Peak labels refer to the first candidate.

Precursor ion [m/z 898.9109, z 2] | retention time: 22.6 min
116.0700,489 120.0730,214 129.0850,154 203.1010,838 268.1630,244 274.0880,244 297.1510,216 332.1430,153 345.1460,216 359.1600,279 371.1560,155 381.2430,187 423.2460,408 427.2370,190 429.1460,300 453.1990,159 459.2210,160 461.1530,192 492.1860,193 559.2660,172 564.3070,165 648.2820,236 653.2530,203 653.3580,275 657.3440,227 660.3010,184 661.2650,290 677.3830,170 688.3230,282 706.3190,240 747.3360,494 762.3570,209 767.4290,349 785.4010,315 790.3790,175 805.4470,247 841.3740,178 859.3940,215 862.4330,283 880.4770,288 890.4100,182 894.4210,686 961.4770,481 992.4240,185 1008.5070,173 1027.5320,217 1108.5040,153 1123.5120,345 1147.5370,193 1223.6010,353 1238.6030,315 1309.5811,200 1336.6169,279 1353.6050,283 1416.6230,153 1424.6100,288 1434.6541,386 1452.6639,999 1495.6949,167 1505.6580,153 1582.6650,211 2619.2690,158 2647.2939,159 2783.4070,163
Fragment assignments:
y1 116.0700
y2 203.1010
internal DTQ 345.1460
b11-H2O^2+ 660.3010
b6 706.3190
b13^2+ 762.3570
b15^2+ 841.3740
precursor-NH3^2+ 890.4100
b8 961.4770
y9 992.4240
b9 1108.5040
b10 1223.6010
y11 1238.6030
b12-H2O 1434.6541
b12 1452.6639
b13-H2O 1505.6580
y14 1582.6650
Leading candidate: VDDTQFVRFDNDAASP
Est. probability: 99%
Next best: none close
Formula: C77H113N21O29; Precursor mass error: +3.3 ppm; Explained intensity: 34%

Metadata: The sample derives from Homo sapiens. Recorded for this sample: run type: fraction series; strain: IHW09031; material: HLA-homozygous B lymphoblastoid cells; medium: RPMI with 15% fetal bovine serum and sodium pyruvate; extract: HLA-DQ-bound peptides (SPVL3 antibody affinity eluate); fraction: RP-HPLC fraction 20. Protease digestion: not performed. Note that the instrument was TripleTOF 5600.